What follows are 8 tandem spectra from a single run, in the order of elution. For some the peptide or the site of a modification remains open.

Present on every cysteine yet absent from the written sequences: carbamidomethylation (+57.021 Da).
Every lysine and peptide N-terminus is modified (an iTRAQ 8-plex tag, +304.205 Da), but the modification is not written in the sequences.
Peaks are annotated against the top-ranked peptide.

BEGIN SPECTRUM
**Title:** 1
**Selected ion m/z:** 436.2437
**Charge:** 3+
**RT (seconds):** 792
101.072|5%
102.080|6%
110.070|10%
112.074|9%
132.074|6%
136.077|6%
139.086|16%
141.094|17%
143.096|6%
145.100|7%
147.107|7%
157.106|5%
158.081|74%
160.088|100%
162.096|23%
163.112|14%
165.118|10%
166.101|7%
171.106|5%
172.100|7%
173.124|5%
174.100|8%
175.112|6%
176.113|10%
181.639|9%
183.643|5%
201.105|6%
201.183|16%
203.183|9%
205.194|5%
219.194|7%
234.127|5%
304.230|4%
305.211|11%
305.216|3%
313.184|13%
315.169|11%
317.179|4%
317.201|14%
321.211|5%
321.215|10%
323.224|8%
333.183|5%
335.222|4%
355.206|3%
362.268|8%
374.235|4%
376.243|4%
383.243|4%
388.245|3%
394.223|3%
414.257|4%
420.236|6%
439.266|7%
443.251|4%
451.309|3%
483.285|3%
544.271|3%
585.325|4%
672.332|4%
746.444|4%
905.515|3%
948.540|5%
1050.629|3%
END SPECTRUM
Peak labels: no ion series assigned
ID: none found

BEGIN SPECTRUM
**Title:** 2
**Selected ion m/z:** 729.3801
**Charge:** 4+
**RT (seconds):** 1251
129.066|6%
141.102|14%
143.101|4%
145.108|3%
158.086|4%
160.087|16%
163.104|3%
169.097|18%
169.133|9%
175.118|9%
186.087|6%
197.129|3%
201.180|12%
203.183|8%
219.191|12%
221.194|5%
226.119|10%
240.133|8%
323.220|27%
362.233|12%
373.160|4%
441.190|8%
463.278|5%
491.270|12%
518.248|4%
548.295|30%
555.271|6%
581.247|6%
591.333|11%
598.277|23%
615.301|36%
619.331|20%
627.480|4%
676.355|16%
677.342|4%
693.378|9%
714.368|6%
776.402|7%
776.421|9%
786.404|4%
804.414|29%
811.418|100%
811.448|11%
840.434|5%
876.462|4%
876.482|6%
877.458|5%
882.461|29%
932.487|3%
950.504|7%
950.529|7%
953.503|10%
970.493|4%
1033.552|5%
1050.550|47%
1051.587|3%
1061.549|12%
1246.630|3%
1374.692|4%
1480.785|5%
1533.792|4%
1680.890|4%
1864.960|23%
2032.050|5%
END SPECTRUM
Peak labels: no ion series assigned
ID: no peptide assigned

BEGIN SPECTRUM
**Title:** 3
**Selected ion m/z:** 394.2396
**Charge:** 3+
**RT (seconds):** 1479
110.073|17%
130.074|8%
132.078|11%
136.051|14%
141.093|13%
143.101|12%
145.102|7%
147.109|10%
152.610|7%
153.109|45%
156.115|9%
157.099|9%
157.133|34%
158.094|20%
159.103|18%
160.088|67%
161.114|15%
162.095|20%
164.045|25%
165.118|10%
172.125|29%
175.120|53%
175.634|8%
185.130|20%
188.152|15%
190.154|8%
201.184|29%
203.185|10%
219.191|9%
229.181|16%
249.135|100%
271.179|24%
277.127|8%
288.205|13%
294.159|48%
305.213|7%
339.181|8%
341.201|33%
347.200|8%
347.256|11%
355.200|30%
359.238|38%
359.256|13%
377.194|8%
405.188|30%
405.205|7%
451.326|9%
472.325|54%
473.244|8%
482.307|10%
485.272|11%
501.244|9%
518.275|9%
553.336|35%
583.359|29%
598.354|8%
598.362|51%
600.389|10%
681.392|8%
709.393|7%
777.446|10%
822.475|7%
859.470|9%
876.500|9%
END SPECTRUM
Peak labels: y1 175.120 | y3 359.238 | y4 472.325 | y5 600.389 | b3 709.393 | b4 822.475 | y1-NH3 158.094 | y5-NH3 583.359 | a2 553.336 | a3 681.392 | intact tag 305.213
ID: FEQLLAR
Probability correct: 45%
Alternatives: nothing close

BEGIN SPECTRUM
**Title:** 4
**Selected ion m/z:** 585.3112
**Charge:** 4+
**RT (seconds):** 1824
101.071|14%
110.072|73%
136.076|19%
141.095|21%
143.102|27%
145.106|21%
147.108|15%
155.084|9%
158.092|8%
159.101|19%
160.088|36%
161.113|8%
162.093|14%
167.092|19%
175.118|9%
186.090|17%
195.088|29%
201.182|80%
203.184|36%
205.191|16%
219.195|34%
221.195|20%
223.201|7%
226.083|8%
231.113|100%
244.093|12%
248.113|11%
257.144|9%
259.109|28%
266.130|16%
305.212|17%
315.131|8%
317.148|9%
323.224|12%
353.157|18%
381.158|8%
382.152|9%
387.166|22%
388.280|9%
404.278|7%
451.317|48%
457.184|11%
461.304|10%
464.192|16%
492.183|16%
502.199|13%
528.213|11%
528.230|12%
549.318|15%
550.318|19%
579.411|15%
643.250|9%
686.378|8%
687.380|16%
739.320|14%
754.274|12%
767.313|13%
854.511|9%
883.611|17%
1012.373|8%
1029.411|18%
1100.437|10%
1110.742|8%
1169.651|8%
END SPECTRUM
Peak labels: no ion series assigned
ID: unidentified

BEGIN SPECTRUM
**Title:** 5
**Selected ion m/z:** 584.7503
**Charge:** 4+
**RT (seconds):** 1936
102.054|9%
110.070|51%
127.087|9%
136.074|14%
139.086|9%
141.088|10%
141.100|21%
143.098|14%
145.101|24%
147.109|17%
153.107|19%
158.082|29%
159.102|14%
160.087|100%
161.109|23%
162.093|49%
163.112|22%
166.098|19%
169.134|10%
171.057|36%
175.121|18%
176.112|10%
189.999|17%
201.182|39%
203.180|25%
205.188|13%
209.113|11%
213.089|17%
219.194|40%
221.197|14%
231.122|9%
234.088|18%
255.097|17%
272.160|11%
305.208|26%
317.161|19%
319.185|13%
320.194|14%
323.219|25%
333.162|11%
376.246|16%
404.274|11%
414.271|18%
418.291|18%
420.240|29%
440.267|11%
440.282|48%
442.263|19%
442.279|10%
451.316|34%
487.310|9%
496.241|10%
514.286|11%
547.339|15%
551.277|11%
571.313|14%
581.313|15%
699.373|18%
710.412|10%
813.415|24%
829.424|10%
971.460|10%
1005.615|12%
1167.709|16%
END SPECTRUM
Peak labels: no ion series assigned
ID: no peptide assigned

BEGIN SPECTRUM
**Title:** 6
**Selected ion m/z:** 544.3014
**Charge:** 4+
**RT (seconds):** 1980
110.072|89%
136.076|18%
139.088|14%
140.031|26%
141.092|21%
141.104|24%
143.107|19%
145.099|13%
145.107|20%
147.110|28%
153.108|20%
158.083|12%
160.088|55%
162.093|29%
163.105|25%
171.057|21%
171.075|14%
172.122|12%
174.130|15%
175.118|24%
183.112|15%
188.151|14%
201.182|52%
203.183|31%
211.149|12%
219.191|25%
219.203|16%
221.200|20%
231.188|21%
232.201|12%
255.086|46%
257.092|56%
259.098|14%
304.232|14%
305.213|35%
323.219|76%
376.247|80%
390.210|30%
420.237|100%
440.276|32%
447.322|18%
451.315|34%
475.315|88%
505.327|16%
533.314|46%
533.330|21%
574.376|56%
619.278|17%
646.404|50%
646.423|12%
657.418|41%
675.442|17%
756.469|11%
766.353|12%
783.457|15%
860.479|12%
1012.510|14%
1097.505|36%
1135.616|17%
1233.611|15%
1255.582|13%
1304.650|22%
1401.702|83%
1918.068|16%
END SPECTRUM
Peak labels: no ion series assigned
ID: unidentified

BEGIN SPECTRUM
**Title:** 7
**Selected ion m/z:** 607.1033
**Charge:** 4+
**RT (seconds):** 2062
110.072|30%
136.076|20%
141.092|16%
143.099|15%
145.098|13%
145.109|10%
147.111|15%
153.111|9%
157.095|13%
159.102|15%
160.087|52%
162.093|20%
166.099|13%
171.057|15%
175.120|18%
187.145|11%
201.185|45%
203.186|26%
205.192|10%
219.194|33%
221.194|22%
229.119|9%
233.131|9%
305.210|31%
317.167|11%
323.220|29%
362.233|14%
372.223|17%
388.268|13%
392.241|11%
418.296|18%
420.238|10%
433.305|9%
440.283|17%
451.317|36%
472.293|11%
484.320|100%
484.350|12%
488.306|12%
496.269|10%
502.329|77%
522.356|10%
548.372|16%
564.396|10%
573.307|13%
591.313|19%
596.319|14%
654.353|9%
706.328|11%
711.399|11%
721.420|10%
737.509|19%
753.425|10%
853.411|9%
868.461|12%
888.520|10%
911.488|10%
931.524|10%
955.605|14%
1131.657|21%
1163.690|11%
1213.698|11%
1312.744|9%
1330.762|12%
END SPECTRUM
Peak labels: no ion series assigned
ID: unidentified

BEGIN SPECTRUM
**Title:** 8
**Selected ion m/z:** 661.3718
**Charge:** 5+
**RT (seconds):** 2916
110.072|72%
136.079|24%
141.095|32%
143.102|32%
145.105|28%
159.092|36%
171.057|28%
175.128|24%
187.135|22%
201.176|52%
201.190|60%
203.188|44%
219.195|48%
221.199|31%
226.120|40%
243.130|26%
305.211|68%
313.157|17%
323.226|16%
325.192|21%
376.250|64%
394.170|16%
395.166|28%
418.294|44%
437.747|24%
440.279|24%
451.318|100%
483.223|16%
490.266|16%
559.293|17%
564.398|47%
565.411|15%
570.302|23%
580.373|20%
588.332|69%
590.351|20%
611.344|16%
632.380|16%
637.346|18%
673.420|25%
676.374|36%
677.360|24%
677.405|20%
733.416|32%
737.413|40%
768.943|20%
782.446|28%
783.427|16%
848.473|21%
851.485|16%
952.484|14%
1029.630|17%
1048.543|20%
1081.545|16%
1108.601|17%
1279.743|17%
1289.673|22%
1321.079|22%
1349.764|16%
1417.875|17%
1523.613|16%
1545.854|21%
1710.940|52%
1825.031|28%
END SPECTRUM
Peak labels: no ion series assigned
ID: unidentified

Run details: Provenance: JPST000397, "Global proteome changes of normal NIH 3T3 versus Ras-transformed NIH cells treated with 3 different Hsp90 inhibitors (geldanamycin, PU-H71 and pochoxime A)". The biological material was derived from Mus musculus. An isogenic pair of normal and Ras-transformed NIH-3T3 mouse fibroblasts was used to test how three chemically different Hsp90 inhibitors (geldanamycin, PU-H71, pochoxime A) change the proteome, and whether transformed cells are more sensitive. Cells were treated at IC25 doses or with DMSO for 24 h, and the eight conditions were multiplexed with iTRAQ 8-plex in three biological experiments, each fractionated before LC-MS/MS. Experimental condition: material: cultured fibroblast cells; time: 24 h treatment; medium: DMEM with 10% fetal bovine serum; mixed in run: normal NIH-3T3 and Ras-transformed NIH-3T3 cells treated with vehicle (DMSO), geldanamycin, PU-H71 or pochoxime A. Proteins were cut into peptides with trypsin. MS used: TripleTOF 5600.